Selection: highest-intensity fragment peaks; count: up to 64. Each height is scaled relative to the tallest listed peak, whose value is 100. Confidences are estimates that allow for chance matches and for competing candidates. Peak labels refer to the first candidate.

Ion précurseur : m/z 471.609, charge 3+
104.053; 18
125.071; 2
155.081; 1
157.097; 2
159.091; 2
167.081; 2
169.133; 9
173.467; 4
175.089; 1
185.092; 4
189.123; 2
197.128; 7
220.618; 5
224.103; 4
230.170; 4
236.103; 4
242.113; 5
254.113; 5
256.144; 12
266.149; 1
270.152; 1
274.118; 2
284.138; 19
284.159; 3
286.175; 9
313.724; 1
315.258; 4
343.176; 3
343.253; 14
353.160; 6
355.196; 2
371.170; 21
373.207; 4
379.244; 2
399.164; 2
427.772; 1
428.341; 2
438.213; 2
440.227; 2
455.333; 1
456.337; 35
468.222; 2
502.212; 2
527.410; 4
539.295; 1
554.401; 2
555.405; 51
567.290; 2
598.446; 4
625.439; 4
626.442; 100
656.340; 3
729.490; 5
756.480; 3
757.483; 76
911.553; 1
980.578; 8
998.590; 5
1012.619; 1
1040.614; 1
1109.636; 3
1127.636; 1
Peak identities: y2+ +VA 189.123, y3+ +P 286.175, y4+ +S 373.207, y6+ +PW 656.340, b1+ +[+229.1629]-I 343.253, b2+ +L 456.337, b3+ +V 555.405, b4+ +A 626.442, b5+ +M 757.483, b7+ +PW 1040.614, b8+ +S 1127.636, y4-H2O+ 355.196, b8-H2O+ 1109.636, a1+ 315.258, a2+ 428.341, a3+ 527.410, a4+ 598.446, a5+ 729.490, a7+ 1012.619, internal SP-CO 157.097, internal SP-H2O 167.081, internal PV-CO 169.133, internal SP 185.092, internal PV 197.128, internal PW-CO 256.144, internal SPV-H2O 266.149, internal WS 274.118, internal PW 284.138, internal SPV 284.159, internal PWS-H2O 353.160, internal PWS 371.170, internal PWSP 468.222, internal MPWS 502.212, internal PWSPV 567.290, imm. M 104.053, imm. W 159.091, cleaved tag 230.170
Top hit: [+229.1629]-ILVAMPWSPVA, probability 99%
Elemental formula: C65[13C]4H110N13[15N]O15S
Calculated monoisotopic mass: 1411.8100 Da
Share of listed intensity explained: 86%
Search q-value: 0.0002
Taxon: Chaetomium thermophilum
Precursor neutral mass: 1411.805 Da

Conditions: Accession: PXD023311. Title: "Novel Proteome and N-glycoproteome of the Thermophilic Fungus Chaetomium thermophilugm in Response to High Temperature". Origin (species): Thermochaetoides thermophila. Recorded for this sample: strain: CGMCC 3.17990; material: mycelium; medium: CCM medium; time: 3 days growth; temperature: 30, 50 and 55 °C mixed in one TMT set; fraction: 15. The digestion used trypsin. Fragmentation was carried out by HCD, with Q Exactive Plus as the instrument.